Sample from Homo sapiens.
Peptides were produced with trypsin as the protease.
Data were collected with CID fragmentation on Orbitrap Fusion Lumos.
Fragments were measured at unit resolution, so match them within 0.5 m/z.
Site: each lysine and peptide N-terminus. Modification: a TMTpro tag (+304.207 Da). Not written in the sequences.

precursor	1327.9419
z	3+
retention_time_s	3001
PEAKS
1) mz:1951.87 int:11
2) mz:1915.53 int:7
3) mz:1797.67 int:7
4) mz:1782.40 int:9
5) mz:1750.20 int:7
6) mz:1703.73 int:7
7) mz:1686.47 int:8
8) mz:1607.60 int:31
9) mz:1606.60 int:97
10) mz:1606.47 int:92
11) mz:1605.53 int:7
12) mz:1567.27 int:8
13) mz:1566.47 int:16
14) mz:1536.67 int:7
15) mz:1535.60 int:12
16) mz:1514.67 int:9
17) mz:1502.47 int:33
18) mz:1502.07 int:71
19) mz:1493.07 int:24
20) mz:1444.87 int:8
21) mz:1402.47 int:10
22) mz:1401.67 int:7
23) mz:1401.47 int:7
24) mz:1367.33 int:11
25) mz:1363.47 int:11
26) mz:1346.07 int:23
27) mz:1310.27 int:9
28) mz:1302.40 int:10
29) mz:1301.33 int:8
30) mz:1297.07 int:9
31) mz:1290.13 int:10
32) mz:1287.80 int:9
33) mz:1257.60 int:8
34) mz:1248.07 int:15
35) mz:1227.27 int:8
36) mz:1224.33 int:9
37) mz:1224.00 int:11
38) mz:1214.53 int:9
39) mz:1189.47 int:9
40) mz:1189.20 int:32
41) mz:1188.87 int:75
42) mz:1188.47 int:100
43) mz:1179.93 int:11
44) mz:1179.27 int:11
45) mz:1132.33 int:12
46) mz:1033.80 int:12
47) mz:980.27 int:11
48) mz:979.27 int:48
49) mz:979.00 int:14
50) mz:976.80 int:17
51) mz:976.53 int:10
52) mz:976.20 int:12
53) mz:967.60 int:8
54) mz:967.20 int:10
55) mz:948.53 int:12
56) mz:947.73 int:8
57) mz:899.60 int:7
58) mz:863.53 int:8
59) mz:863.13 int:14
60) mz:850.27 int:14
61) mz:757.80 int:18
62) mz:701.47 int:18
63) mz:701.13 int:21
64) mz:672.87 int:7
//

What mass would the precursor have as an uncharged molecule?
The expression (m/z − 1.00728) × 3 evaluates to 3980.804 Da.

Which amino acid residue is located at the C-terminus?
K, lysine.

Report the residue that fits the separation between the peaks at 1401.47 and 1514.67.
The distance between the peaks is 113.20, which fits the residue mass of leucine or isoleucine (L/I), 113.08.

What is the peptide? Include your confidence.
GGGGDMAEPSEAGDAPPDDGPPGELGPDGPDGPEEK
Estimated confidence: 0.99

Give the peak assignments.
672.87 y10(2+) | 701.13 y11(2+) | 757.80 y12(2+) | 850.27 b7 | 863.13 y5 | 899.60 y15(2+) | 947.73 y16(2+) | 976.53 y17(2+) | 979.27 b8 | 980.27 b8 13C | 1033.80 y18(2+) | 1132.33 y8 or b22-H2O(2+) | 1188.47 y21(2+) | 1224.00 y22(2+) | 1310.27 y24(2+) | 1346.07 y25(2+) | 1363.47 b12 | 1401.47 y11 | 1402.47 b13-H2O | 1493.07 y28-H2O(2+) | 1502.07 y28(2+) | 1514.67 y12 | 1535.60 b14 | 1536.67 b14 13C | 1566.47 y29(2+) | 1606.60 b15 | 1607.60 b15 13C | 1703.73 b16 | 1782.40 y34(2+) | 1797.67 y15 | 1915.53 b18 | 1951.87 y17